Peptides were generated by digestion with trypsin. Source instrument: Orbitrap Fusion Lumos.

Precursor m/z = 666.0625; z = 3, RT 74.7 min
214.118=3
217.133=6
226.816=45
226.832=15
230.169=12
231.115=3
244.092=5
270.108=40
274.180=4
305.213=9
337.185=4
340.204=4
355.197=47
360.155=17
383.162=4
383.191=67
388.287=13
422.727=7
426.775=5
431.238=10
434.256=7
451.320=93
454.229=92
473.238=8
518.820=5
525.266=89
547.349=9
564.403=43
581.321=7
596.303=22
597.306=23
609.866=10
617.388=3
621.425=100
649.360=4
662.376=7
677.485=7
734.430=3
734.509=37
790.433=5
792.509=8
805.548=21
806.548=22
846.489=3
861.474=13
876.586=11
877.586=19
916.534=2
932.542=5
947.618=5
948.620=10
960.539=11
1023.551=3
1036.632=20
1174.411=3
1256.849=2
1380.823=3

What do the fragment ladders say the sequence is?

Taking the precursor at m/z 666.0625 with its charge of 3+, we get a neutral mass of 1995.166 Da.

y series, read from the C-terminus, beginning at water plus a proton (19.018):
y1 451.320: +432.302 = K(+304.21)
y2 564.403: +113.083 = L/I
y3 677.485: +113.082 = L/I
y4 792.509: +115.024 = D
y6 1036.632: +244.123 = a gap that may be F + P, or L/I + M (this step gives no order)
Gap from the last y ion to MH+: 959.54 = unidentified residues

From the N-terminus, the b series, with one proton (1.007) as its origin:
b2 547.349: +546.342 = a gap that may be K(+304.21) + N (this step gives no order)
b3 662.376: +115.027 = D
b4 790.433: +128.057 = Q
b5 861.474: +71.041 = A
b6 960.539: +99.065 = V

What the steps support is {546.342}DQAV{244.123}DLLK[+304.2071]; they leave the rest open. Leu and Ile weigh the same, so both are written L.

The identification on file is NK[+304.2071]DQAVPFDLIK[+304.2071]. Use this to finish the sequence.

NK[+304.2071] weighs 546.345, for the gap of 546.342.
PF weighs 244.121, for the gap of 244.123.
Whole peptide: calculated 1995.165 Da, measured 1995.166.

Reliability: 0.99
Fragment matches: b2²⁺ = 274.180; intact tag = 305.213; int PFD = 360.155; b5-NH3²⁺ = 422.727; b5²⁺ = 431.238; y1 = 451.320; int PFDL = 473.238; y6²⁺ = 518.820; b2 = 547.349; y2 = 564.403; b3 = 662.376; y3 = 677.485; b4 = 790.433; y4 = 792.509; b5 = 861.474; a6 = 932.542; b6 = 960.539; y6 = 1036.632